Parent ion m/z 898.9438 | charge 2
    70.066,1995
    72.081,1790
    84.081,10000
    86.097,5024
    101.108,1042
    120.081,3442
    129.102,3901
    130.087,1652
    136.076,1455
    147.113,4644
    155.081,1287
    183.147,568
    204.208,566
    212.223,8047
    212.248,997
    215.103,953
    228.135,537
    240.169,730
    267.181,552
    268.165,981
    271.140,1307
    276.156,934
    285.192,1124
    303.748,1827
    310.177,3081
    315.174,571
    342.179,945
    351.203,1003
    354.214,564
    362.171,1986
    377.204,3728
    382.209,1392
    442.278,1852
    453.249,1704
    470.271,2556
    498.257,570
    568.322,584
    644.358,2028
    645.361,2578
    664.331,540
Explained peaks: {"imm K-17": 84.081, "imm L/I": 86.097, "y1": 147.113, "y1-18": 129.102, "imm F": 120.081, "y2": 310.177, "b3": 362.171, "imm V": 72.081, "y1-17": 130.087, "imm Y": 136.076, "imm K": 101.108, "b2": 215.103}
ID: VDFIAANHIEYVDYK
Assignment confidence: strong
Mods: none
Formula: C84H121N19O25
Calculated monoisotopic mass: 1795.8781 Da
Protein match: Small ribosomal subunit protein bS18 (rpsR, A0A3F3H4R0)
Taxon: Fructobacillus tropaeoli
Probably mixed in: KGVNAPGVSINLPGITEK/2 at m/z 897.51, with y2 276.156, b3 285.192, y3 377.204, b5 470.271, y6 644.358

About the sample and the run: Organism(s): Fructobacillus tropaeoli. Experimental condition: strain: CRL 2034; material: cell-free extract; medium: MRSf; time: 24 h growth; extract: size-exclusion chromatography selenium peak fraction, trypsin digest. The sample was digested using trypsin. Data were collected with HCD fragmentation on Q Exactive HF.